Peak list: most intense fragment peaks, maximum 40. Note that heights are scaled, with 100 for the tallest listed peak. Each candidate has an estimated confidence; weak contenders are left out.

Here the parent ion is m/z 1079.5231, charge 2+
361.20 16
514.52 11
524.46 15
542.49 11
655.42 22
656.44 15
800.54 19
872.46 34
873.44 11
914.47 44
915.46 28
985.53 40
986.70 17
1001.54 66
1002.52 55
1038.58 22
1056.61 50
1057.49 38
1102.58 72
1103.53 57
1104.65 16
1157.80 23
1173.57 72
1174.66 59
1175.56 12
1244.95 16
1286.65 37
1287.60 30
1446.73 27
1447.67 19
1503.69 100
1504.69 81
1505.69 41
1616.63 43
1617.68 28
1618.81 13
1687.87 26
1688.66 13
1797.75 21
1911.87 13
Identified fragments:
361.20  y3
524.46  y4 or b5-H2O
542.49  b5
655.42  b6
800.54  y6
872.46  b8
873.44  b8 iso1
914.47  y7
915.46  y7 iso1
985.53  b9
986.70  b9 iso1
1001.54  y8
1038.58  b10-H2O
1056.61  b10
1057.49  b10 iso1
1102.58  y9
1103.53  y9 iso1
1157.80  b11
1173.57  y10
1174.66  y10 iso1
1286.65  y11
1287.60  y11 iso1
1446.73  y12
1447.67  y12 iso1
1503.69  y13
1504.69  y13 iso1
1616.63  y14
1617.68  y14 iso1
1687.87  y15
1797.75  b16
Candidate sequences: {"LEEVALGC(+57.02)LATSNM(+15.99)EYLTK": "almost certain"}
Mods: carbamidomethylation on C8 and oxidation on M14 | Monoisotopic mass: 2157.0334 Da | Mass error: -0.8 ppm | Share of listed intensity explained: 85% | Cleavages seen: 11 of 18 | Species: Mus musculus | Neutral mass: 2157.032 Da | Order not shown by the fragments: L1-V4, M14-Y16, L17-K19

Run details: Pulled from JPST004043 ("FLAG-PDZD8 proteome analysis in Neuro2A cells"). Organism of origin: Mus musculus. Sample details: strain: Neuro2A; material: anti-FLAG immunoprecipitate from whole cell extract; extract: anti-FLAG affinity purification, SDS-PAGE. The protease used was trypsin. Instrument: LTQ Orbitrap. Fragment m/z values are accurate only to about 0.5.